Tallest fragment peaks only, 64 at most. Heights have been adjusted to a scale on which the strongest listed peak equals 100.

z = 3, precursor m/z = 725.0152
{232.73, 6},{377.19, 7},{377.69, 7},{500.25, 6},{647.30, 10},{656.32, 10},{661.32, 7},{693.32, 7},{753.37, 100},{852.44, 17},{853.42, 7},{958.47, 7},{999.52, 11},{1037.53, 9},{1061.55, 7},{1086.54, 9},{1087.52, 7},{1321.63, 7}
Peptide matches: {"RLDDKNTDESFVPGYNFR": "highly likely"}
PTMs: none
Molecular formula: C95H141N27O32
Mass error: +0.1 ppm
Share of listed intensity explained: 78%
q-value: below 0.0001
Protein: P2X purinoceptor 7 (P2rx7, Q9Z1M0)
Neutral mass: 2172.024 Da
Order not fixed by the main ion series: R1-D4, K5-D8, G14-R18
Labelled peaks:
656.32 y5+
753.37 y6+
377.19 y6++
852.44 y7+
999.52 y8+
1086.54 y9+
500.25 b4+
958.47 b8+
1087.52 b9+
1321.63 b11+
661.32 b11++

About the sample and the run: Sample species: Mus musculus. Proteins were digested with trypsin. Instrument: Orbitrap Exploris 480 (fragmentation by HCD).